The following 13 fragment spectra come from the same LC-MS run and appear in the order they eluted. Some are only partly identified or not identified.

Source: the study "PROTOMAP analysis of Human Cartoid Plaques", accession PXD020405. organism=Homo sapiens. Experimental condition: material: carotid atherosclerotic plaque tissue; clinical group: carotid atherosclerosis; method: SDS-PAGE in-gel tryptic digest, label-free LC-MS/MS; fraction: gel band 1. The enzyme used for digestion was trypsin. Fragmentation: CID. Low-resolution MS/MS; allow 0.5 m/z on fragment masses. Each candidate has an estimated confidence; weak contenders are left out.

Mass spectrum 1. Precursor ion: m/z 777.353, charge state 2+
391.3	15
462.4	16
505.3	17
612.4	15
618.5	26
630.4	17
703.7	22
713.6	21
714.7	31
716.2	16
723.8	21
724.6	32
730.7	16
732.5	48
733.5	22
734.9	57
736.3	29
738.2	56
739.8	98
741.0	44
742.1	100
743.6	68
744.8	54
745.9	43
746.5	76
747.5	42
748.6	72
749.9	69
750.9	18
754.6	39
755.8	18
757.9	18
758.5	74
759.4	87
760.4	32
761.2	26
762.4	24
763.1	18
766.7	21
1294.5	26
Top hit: no reliable match
Measured neutral mass: 1552.691 Da

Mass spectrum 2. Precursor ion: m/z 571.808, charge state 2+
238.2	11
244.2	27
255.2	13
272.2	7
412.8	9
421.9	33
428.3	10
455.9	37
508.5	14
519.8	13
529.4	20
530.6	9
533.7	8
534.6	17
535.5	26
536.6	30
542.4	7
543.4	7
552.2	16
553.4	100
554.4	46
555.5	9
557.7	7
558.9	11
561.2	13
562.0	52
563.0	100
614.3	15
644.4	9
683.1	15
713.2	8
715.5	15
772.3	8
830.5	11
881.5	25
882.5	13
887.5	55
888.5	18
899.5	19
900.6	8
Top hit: [Formyl]-VKGDADVSVPK
Assignment confidence: very likely
Mods: formylation on the N-terminus
Molecular formula: C49H83N13O18
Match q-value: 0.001
Measured neutral mass: 1141.601 Da
Matched peaks:
238.2,b2-H2O
244.2,y2
428.3,b4
508.5,y10++
529.4,y5
530.6,y5 isotope
563.0,parent-H2O++
614.3,b6
644.4,y6
713.2,b7
715.5,y7
830.5,y8
881.5,b9-H2O
887.5,y9
888.5,y9 isotope
899.5,b9
900.6,b9 isotope

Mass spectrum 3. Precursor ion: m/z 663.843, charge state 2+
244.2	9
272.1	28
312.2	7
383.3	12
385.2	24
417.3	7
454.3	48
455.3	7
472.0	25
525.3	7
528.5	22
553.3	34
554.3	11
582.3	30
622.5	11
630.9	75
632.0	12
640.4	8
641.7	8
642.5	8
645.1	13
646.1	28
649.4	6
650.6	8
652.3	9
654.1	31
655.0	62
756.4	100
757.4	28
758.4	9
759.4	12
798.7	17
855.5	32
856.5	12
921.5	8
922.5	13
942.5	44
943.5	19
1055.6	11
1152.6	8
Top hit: [Formyl]-SGVLSVSSGAAAHR
Assignment confidence: likely
Measured neutral mass: 1325.671 Da
Matched peaks:
244.2,a3
272.1,b3
312.2,y2
383.3,y3
385.2,b4
454.3,y4
472.0,y10++
525.3,y5
528.5,y11++
553.3,b6-H2O
554.3,b6-H2O isotope
582.3,y6
640.4,b7-H2O
652.3,y7-NH3
655.0,parent-H2O++
756.4,y8
757.4,y8 isotope
855.5,y9
856.5,y9 isotope
942.5,y10
943.5,y10 isotope
1055.6,y11
1152.6,b13

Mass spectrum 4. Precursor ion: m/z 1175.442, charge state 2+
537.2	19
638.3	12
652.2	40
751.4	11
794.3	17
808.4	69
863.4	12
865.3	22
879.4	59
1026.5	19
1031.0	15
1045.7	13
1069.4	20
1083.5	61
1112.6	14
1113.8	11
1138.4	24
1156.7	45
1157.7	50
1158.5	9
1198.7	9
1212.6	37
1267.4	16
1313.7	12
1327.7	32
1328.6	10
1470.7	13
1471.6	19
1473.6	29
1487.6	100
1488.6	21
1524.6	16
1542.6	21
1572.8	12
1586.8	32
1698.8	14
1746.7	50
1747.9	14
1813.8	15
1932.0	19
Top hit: C[Carbamidomethyl]EEGQC[Carbamidomethyl]VC[Carbamidomethyl]DEGFAGVDC[Propionamide]SEK
Assignment confidence: likely
Measured neutral mass: 2348.869 Da
Matched peaks:
537.2,y4
652.2,y5
751.4,y6
808.4,y7
863.4,b7
879.4,y8
1026.5,y9
1031.0,y18++
1083.5,y10
1138.4,b9
1212.6,y11
1267.4,b10
1327.7,y12
1328.6,y12 isotope
1470.7,y13-NH3
1471.6,b12
1487.6,y13
1488.6,y13 isotope
1524.6,b13-H2O
1542.6,b13
1586.8,y14
1698.8,b15
1746.7,y15
1747.9,y15 isotope
1813.8,b16
1932.0,y17

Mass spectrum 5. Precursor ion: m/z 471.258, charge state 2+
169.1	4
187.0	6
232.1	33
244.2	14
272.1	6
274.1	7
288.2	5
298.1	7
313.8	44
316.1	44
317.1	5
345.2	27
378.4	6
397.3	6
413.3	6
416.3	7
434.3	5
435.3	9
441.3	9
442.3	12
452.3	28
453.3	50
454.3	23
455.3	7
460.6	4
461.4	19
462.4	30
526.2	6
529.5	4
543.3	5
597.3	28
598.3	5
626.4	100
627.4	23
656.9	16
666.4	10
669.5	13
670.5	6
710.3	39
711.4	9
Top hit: [Formyl]-SAEPLALGR
Assignment confidence: very likely
Mods: formylation on the N-terminus
Molecular formula: C40H68N12O14
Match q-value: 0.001
Measured neutral mass: 940.501 Da
Matched peaks:
169.1,b2-H2O
187.0,b2
232.1,y2
288.2,a3
298.1,b3-H2O
313.8,y6++
316.1,b3
345.2,y3
378.4,y7++
413.3,b4
416.3,y4
462.4,parent-H2O++
526.2,b5
529.5,y5
597.3,b6
598.3,b6 isotope
626.4,y6
627.4,y6 isotope
710.3,b7
711.4,b7 isotope

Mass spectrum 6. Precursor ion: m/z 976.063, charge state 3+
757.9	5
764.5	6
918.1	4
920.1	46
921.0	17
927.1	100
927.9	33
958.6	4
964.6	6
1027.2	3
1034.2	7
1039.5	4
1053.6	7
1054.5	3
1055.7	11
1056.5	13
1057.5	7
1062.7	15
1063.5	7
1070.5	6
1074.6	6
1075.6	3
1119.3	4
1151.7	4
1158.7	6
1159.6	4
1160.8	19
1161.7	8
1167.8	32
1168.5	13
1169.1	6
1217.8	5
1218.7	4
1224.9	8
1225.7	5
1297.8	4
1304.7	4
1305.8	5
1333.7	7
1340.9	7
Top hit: SC[Carbamidomethyl]AC[Carbamidomethyl]NPLGTIPGGNPC[Carbamidomethyl]DSETGHC[Propionamide]YC[Carbamidomethyl]K
Assignment confidence: long shot
Measured neutral mass: 2925.167 Da
Matched peaks:
927.1,y16++
1056.5,b10-H2O
1062.7,y19++
1074.6,b10
1075.6,b10 isotope
1167.8,y21++
1304.7,y23++

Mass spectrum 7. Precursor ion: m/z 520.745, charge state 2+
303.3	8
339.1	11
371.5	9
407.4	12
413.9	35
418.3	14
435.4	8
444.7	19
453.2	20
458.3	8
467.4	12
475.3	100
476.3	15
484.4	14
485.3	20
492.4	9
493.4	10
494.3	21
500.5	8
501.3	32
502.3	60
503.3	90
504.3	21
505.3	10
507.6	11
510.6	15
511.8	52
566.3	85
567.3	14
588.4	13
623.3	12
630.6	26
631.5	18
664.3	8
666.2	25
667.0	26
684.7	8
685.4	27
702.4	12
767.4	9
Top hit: [Formyl]-FYNIGDQR
Assignment confidence: very likely
Mods: formylation on the N-terminus
Molecular formula: C46H65N13O15
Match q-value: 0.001
Measured neutral mass: 1039.475 Da
Matched peaks:
303.3,y2
339.1,b2
418.3,y3
453.2,b3
458.3,y4-NH3
475.3,y4
476.3,y4 isotope
511.8,parent-H2O++
566.3,b4
567.3,b4 isotope
588.4,y5
623.3,b5
702.4,y6

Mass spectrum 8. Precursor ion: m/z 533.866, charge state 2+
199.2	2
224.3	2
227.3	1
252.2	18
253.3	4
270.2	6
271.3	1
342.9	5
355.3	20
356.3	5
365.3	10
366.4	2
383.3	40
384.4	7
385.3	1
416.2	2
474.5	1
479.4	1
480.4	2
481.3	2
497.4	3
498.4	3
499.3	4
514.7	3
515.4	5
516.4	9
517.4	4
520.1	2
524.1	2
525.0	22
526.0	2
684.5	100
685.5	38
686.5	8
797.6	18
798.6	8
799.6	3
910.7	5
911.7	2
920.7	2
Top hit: [Formyl]-KLIPITIIK
Assignment confidence: very likely
Mods: formylation on the N-terminus
Molecular formula: C52H95N11O12
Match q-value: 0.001
Measured neutral mass: 1065.717 Da
Matched peaks:
252.2,b2-H2O
270.2,b2
342.9,y6++
355.3,a3 or y3-H2O
365.3,b3-H2O
383.3,b3
384.4,b3 isotope
480.4,b4
525.0,parent-H2O++
684.5,y6
685.5,y6 isotope
797.6,y7
798.6,y7 isotope
910.7,y8
911.7,y8 isotope
920.7,b8

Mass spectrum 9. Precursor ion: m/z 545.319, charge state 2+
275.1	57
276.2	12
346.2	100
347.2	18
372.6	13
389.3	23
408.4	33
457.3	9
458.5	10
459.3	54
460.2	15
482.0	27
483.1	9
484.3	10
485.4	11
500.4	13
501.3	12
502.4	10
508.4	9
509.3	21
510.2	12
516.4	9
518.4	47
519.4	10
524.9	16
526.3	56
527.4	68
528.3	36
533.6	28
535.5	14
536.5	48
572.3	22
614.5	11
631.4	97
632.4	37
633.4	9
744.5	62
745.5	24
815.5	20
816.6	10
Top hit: [Formyl]-VFAILENKK
Assignment confidence: very likely
Mods: formylation on the N-terminus
Molecular formula: C51H84N12O14
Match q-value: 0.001
Measured neutral mass: 1088.623 Da
Matched peaks:
275.1,b2 or y2
346.2,b3
389.3,y3
408.4,y7++
459.3,b4
460.2,b4 isotope
482.0,y8++
500.4,y4-H2O
518.4,y4
519.4,y4 isotope
536.5,parent-H2O++
572.3,b5
631.4,y5
632.4,y5 isotope
744.5,y6
745.5,y6 isotope
815.5,y7 or b7

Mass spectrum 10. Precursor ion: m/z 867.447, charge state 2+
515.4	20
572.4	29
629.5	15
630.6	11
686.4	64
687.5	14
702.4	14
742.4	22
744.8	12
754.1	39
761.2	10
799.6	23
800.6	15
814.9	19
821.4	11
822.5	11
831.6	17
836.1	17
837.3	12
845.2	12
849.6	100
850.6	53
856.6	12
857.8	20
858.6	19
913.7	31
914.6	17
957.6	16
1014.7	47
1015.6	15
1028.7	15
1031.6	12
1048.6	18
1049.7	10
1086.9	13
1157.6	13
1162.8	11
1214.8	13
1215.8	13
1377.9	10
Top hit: none found
Measured neutral mass: 1732.879 Da

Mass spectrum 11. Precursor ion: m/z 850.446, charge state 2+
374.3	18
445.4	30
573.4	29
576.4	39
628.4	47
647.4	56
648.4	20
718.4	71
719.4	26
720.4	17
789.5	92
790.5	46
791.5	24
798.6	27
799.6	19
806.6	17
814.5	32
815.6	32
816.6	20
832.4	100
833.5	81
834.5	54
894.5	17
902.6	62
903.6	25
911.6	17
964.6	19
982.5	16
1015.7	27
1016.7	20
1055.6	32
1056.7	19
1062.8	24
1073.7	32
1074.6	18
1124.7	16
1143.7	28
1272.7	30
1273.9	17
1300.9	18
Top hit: not identified
Measured neutral mass: 1698.877 Da

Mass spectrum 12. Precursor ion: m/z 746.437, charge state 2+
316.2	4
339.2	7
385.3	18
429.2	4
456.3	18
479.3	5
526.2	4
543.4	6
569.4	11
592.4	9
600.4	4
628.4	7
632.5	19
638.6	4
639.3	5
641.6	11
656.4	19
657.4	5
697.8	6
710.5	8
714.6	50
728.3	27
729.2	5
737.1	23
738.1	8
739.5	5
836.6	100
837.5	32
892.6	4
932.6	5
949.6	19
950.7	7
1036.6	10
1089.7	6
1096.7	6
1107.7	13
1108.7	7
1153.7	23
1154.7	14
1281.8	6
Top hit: PLQGM[Oxidation]LPGLLAPLR
Assignment confidence: very likely
Mods: oxidation on M5
Molecular formula: C68H118N18O17S
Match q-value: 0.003
Measured neutral mass: 1490.859 Da
Peptide ends: one end was not made by the enzyme
Matched peaks:
339.2,b3
385.3,y3
456.3,y4
526.2,b5-NH3
543.4,b5
569.4,y5
628.4,a6
639.3,b6-NH3
641.6,y12++
656.4,b6
657.4,b6 isotope
739.5,y7
836.6,y8
837.5,y8 isotope
932.6,y9-NH3
949.6,y9
950.7,y9 isotope
1036.6,b10
1089.7,b11-H2O
1096.7,y10
1107.7,b11
1108.7,b11 isotope
1153.7,y11
1154.7,y11 isotope
1281.8,y12

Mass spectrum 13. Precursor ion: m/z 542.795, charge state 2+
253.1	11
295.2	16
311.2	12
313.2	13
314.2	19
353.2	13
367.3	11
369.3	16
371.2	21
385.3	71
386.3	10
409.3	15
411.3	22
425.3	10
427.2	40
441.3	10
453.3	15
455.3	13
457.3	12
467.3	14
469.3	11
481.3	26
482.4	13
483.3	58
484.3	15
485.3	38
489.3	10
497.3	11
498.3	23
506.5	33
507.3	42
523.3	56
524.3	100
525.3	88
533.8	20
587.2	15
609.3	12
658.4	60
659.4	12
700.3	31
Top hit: [Formyl]-LDGLC[Carbamidomethyl]IPLR
Assignment confidence: very likely
Mods: formylation on the N-terminus and carbamidomethylation on C5
Molecular formula: C47H81N13O14S
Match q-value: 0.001
Measured neutral mass: 1083.575 Da
Matched peaks:
314.2,b3
385.3,y3
409.3,b4-H2O
427.2,b4
481.3,y4-NH3
498.3,y4
533.8,parent-H2O++
587.2,b5
658.4,y5
659.4,y5 isotope
700.3,b6